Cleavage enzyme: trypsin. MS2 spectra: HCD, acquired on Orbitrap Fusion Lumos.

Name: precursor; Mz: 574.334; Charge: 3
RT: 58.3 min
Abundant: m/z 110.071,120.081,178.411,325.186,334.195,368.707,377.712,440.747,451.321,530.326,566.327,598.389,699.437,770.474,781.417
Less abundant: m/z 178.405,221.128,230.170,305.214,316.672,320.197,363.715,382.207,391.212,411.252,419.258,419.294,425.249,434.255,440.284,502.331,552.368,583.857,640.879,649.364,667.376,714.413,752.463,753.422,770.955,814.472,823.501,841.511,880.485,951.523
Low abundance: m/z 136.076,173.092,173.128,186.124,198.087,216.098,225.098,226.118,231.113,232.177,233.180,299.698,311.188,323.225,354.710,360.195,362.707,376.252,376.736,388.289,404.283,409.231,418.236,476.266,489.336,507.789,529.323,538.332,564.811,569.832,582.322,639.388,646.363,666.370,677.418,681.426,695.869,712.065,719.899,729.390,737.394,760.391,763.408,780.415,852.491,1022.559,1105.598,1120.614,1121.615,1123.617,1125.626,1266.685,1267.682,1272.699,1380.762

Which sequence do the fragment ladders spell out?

Charge 3+ and m/z 574.334 put the neutral mass of the precursor at 1719.980 Da.

The y series is read from the C-terminus and starts from water plus a proton (19.018):
y1 451.321: +432.303 = K(+304.21)
y2 598.389: +147.068 = F
y3 699.437: +101.048 = T
y4 770.474: +71.037 = A
y5 841.511: +71.037 = A
Gap between the last y ion and the whole peptide (MH+): 879.48 = an unresolved gap

The b-ion series, read from the N-terminus, with a start of 1.007 (one proton):
b1 419.258: +418.251 = N with the terminal +304.21
b2 566.327: +147.069 = F
b3 667.376: +101.049 = T
b4 781.417: +114.041 = N
b5 880.485: +99.068 = V
b6 951.523: +71.038 = A
b7 1022.559: +71.036 = A
b8 1123.617: +101.058 = T
MH+ minus water minus the last b ion: 579.36 = a gap consistent with F + K(+304.21)

The match is the peptide (+304.21)-NFTNVAATFK(+304.21). Its calculated mass is 1719.981 Da.

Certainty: confident, 99%
Ions assigned: 120.08 is imm(F), 173.09 is int. AT, 198.09 is int. TN-H2O, 216.10 is int. TN, 299.70 is y2 2+, 305.21 is tag ion, 376.74 is y4-H2O 2+, 419.26 is b1, 451.32 is y1, 538.33 is a2, 566.33 is b2, 598.39 is y2, 649.36 is b3-H2O, 667.38 is b3, 681.43 is y3-H2O, 699.44 is y3, 752.46 is y4-H2O, 753.42 is a4, 763.41 is b4-H2O, 770.47 is y4, 781.42 is b4, 823.50 is y5-H2O, 841.51 is y5, 852.49 is a5, 880.49 is b5, 951.52 is b6, 1022.56 is b7, 1105.60 is b8-H2O, 1123.62 is b8